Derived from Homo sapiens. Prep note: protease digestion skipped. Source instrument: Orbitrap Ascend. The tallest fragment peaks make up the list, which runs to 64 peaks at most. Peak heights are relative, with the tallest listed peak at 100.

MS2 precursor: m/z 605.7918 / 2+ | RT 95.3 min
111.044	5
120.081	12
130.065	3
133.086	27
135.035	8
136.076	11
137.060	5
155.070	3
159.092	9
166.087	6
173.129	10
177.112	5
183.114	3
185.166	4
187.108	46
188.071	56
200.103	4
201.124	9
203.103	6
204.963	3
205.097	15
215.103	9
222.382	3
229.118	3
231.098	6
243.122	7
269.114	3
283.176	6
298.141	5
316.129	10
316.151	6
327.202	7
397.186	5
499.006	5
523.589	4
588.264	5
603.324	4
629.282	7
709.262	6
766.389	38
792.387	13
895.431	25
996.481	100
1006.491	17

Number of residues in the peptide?
Residues: 9.

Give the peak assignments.
immonium Y (136.076), immonium W (159.092), int VT-CO (173.129), int VT-H2O (183.114), a2 (187.108), int VT (201.124), int TE-CO (203.103), y1 (205.097), b2 (215.103), int TE (231.098), b3-H2O (298.141), y2-H2O (316.129), b3 (316.151), y4 (603.324), y5 (766.389), y6 (895.431), y7 (996.481), b8 (1006.491)

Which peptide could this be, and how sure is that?
1. DVTEYRLEW: 99%

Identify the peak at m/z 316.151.
The identity of the m/z 316.151 peak is b3: the first 3 residues (DVT), charge 1+.

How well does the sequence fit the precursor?
theoretical_mz=605.7906; error=+2.0 ppm.

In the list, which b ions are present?
b2, b3 and b8.